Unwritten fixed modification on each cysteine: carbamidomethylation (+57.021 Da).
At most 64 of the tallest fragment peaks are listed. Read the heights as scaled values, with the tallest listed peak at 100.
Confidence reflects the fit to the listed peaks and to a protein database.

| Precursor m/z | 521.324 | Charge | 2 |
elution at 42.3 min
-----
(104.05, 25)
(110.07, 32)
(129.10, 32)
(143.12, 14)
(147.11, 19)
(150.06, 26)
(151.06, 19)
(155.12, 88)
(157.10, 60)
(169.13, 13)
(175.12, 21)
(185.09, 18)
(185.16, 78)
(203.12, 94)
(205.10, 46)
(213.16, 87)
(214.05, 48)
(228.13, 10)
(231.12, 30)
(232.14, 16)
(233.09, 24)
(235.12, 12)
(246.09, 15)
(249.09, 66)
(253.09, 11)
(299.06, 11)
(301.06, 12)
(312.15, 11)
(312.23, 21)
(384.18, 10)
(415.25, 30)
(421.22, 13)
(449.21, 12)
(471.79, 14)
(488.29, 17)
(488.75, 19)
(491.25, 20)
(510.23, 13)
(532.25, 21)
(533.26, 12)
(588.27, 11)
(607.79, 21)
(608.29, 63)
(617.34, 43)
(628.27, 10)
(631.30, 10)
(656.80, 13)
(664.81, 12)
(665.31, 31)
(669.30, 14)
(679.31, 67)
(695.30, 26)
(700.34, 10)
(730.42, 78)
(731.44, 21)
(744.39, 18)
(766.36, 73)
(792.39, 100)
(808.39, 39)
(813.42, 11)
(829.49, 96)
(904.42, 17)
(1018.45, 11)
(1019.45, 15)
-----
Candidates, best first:
1) VLVIEQGKR (99%)
Monoisotopic mass: 1040.6342 Da; Cleavages seen: 6 of 8; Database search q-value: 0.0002; Order not fixed by the main ion series: Q6-K8
Peak identities: {"y1+": 175.12, "y4+": 488.29, "y5+": 617.34, "y6+": 730.42, "y7+": 829.49, "y7++": 415.25, "y8++": 471.79, "b2+": 213.16, "b3+": 312.23, "a2+": 185.16}

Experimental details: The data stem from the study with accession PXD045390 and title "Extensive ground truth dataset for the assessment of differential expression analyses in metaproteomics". A ground-truth metaproteomics dataset built to benchmark statistical methods for differential protein abundance. Six microbes were grown in biological quadruplicate under one or two conditions (temperature, light, medium, or closely related strains) and their peptides were mixed at defined ratios into three background matrices (mouse feces, sterile corn root, gnotobiotic mouse feces), giving 13 mixes of different complexity in quadruplicate; pure cultures were also measured. Protease for the digest: trypsin. Acquisition details: instrument Orbitrap Exploris 480, fragmentation HCD.